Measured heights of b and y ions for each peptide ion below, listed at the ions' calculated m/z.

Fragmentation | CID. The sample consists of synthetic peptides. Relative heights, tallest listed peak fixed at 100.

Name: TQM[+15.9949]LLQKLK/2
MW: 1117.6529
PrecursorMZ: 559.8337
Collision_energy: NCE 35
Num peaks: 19
230.114 47 b_2
260.197 22 y_2
315.221 2 y_5++
377.149 14 b_3
388.292 27 y_3
430.239 6 b_7++
445.281 21 y_7++
486.781 8 b_8++
490.233 16 b_4
509.310 14 y_8++
516.350 41 y_4
603.317 18 b_5
629.434 45 y_5
731.376 17 b_6
742.519 54 y_6
859.471 17 b_7
889.554 100 y_7
972.555 69 b_8
1017.612 1 y_8

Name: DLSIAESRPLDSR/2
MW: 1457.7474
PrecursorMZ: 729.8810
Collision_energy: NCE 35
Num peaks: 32
229.118 1 b_2
262.151 41 y_2
316.150 1 b_3
372.212 1 y_6++
377.178 1 y_3
415.728 4 y_7++
429.234 1 b_4
436.727 1 b_8++
480.249 1 y_8++
485.254 1 b_9++
490.262 1 y_4
500.271 1 b_5
515.767 1 y_9++
572.309 1 y_10++
587.315 7 y_5
599.309 1 b_11++
615.826 2 y_11++
629.314 1 b_6
642.825 1 b_12++
672.367 24 y_12++
716.346 1 b_7
743.416 1 y_6
830.448 3 y_7
872.447 5 b_8
959.490 1 y_8
969.500 1 b_9
1030.528 1 y_9
1082.584 11 b_10
1143.612 1 y_10
1197.611 100 b_11
1230.644 1 y_11
1284.643 1 b_12

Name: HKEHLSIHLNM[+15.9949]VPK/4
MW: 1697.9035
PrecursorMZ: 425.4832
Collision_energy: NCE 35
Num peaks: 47
132.406 1 b_3+++
147.113 8 y_1
172.121 1 y_3++
178.092 1 b_4+++
198.106 1 b_3++
244.166 23 y_2
266.635 25 b_4++
282.492 5 b_7+++
285.490 2 y_7+++
302.660 3 y_5++
323.177 35 b_5++
323.185 35 y_8+++
328.179 18 b_8+++
343.234 14 y_3
352.195 5 y_9+++
359.202 21 y_6++
365.873 7 b_9+++
366.693 8 b_6++
395.204 10 b_3
403.888 33 b_10+++
427.731 1 y_7++
435.576 9 y_11+++
452.900 81 b_11+++
484.273 9 y_8++
485.922 38 b_12+++
490.269 12 y_4
491.764 100 b_8++
518.273 2 b_13+++
521.289 18 y_13+++
527.789 34 y_9++
532.263 12 b_4
548.307 5 b_9++
584.331 24 y_10++
604.312 21 y_5
605.328 17 b_10++
645.347 1 b_5
652.861 3 y_11++
678.846 13 b_11++
717.382 12 y_12++
717.396 12 y_6
728.380 17 b_12++
732.379 1 b_6
781.430 1 y_13++
845.463 4 b_7
854.455 1 y_7
1054.571 1 y_9
1209.649 1 b_10

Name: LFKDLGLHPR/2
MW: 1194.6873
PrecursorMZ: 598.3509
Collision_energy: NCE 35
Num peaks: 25
175.119 3 y_1
261.160 6 b_2
272.172 31 y_2
290.172 5 y_5++
309.186 1 b_5++
389.255 6 b_3
394.239 3 b_7++
404.227 5 y_7++
409.231 26 y_3
462.769 3 b_8++
468.275 100 y_8++
504.282 40 b_4
511.295 4 b_9++
522.315 11 y_4
541.809 40 y_9++
579.336 55 y_5
617.366 17 b_5
674.387 7 b_6
692.420 55 y_6
787.471 19 b_7
807.447 76 y_7
924.530 43 b_8
935.542 26 y_8
1021.583 8 b_9
1082.611 1 y_9

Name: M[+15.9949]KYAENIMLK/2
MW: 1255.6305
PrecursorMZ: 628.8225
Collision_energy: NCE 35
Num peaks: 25
260.197 7 y_2
276.138 22 b_2
309.686 1 y_5++
320.144 1 b_5++
374.207 5 y_6++
377.165 1 b_6++
391.237 11 y_3
433.707 3 b_7++
439.201 25 b_3
491.257 1 y_8++
499.228 3 b_8++
504.321 4 y_4
510.238 7 b_4
555.305 7 y_9++
555.770 7 b_9++
618.364 17 y_5
639.281 4 b_5
747.407 20 y_6
753.324 3 b_6
818.444 72 y_7
866.408 11 b_7
981.507 100 y_8
997.448 17 b_8
1109.602 4 y_9
1110.532 15 b_9